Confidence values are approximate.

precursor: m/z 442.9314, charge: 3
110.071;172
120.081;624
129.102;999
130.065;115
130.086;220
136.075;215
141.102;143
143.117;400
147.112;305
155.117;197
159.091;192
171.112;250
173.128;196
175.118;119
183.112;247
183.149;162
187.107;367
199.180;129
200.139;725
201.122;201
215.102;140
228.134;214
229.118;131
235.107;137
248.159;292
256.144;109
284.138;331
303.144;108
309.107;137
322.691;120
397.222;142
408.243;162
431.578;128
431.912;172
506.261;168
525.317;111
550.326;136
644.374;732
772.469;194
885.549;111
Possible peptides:
- NLDVLKPWITK (high)
Molecular formula: C63H103N15O16; Explained intensity: 46%; Source protein: Serine/arginine repetitive matrix protein 1 (LOC116302289, A0A6P8IKF5); Position in protein: 45-55; Neutral mass: 1325.772 Da; Termini: one end was not made by the enzyme; Order not shown by the fragments: N1-L2, D3-V4, P7-I9
Matched peaks:
m/z 129.10: y1-H2O
m/z 130.09: y1-NH3
m/z 147.11: y1
m/z 159.09: imm W
m/z 200.14: a2
m/z 228.13: b2
m/z 248.16: y2
m/z 322.69: y5^2+
m/z 397.22: int PWI
m/z 525.32: int LKPW
m/z 550.33: y9^2+
m/z 644.37: y5
m/z 772.47: y6
m/z 885.55: y7

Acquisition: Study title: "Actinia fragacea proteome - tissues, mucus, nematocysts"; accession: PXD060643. The sample under study is from Actinia fragacea. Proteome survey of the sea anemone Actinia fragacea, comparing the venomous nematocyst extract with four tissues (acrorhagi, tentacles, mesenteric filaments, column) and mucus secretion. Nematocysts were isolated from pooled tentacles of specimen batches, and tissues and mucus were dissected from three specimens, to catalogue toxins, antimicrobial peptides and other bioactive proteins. Experimental condition: extract: SDT buffer protein extract, trypsin digest. Cleaved with trypsin. Instrument: Q Exactive HF.